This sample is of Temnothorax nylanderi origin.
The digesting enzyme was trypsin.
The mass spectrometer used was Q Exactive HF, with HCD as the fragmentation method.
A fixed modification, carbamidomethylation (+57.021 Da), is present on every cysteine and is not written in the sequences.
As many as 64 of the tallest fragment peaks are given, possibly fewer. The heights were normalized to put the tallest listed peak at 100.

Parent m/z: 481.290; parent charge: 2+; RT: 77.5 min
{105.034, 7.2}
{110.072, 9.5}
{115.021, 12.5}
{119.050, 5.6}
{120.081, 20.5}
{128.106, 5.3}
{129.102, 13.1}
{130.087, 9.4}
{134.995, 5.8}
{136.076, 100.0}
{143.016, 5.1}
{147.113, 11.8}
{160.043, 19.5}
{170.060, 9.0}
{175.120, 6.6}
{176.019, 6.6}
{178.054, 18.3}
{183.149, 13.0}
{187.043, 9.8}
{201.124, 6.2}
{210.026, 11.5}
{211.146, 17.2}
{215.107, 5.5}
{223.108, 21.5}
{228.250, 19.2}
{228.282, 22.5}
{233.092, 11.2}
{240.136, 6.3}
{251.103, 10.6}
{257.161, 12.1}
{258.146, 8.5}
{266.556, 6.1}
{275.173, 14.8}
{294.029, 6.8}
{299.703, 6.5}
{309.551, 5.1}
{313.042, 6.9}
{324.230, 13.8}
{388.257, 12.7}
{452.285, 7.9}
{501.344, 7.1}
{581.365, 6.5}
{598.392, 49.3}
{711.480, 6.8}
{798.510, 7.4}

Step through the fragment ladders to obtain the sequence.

Precursor record: m/z 481.290 | charge 2+ | neutral mass 960.565 Da.

y ions read from the C-terminal end; the starting point is water plus a proton (19.018):
y1 147.113: +128.095 = K
y2 275.173: +128.060 = Q
y3 388.257: +113.084 = L/I
y4 501.344: +113.087 = L/I
y5 598.392: +97.048 = P
y6 711.480: +113.088 = L/I
y7 798.510: +87.030 = S
From the final y ion to the whole peptide (MH+): 163.06 = Y

The assignment is YSLPLIQK, and calculation gives its mass as 960.564 Da. Caveat: nothing in these steps tells L from I.

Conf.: 99%
Fragment assignments: 129.10 (y1-H2O), 130.09 (y1-NH3), 136.08 (Imm-Y), 147.11 (y1), 183.15 (LP-CO internal), 201.12 (SL internal), 211.15 (LP internal), 223.11 (a2), 233.09 (b2-H2O), 251.10 (b2), 257.16 (y2-H2O), 258.15 (y2-NH3), 275.17 (y2), 299.70 (y5^2+), 324.23 (LPL internal), 388.26 (y3), 501.34 (y4), 581.37 (y5-NH3), 598.39 (y5), 711.48 (y6), 798.51 (y7)